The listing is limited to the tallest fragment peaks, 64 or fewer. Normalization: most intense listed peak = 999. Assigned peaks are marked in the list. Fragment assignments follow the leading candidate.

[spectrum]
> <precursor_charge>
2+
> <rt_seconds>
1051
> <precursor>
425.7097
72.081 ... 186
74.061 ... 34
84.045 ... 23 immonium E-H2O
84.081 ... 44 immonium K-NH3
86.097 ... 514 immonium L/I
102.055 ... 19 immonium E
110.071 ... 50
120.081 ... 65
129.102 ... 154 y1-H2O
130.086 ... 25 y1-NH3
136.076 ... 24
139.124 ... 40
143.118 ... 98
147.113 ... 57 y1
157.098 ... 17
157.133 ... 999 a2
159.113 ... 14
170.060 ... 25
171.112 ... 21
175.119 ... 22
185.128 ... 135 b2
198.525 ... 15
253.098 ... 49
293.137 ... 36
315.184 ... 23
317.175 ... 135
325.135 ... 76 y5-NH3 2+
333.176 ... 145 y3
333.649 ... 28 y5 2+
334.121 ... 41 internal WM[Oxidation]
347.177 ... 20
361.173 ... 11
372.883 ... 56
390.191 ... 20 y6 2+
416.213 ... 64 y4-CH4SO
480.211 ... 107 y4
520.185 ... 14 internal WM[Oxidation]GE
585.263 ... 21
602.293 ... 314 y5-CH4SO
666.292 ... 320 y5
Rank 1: AIWM[Oxidation]GEK, 99%
Modifications: oxidation on M4
Error: -0.7 ppm
Bonds covered: 5 of 6
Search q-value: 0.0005
Source protein: Uncharacterized protein (SMACR_00644, A0A8S9A0J7)
Organism: Sordaria macrospora
Measured neutral mass: 849.405 Da

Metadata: The sample comes from Sordaria macrospora. Sample conditions: strain: R19027 (wild type); genotype: wild type; genome: PRJNA391581; material: mycelium; time: 7 days; medium: BMM liquid medium; method: trypsin digestion, pH 8. The peptides result from digestion with trypsin.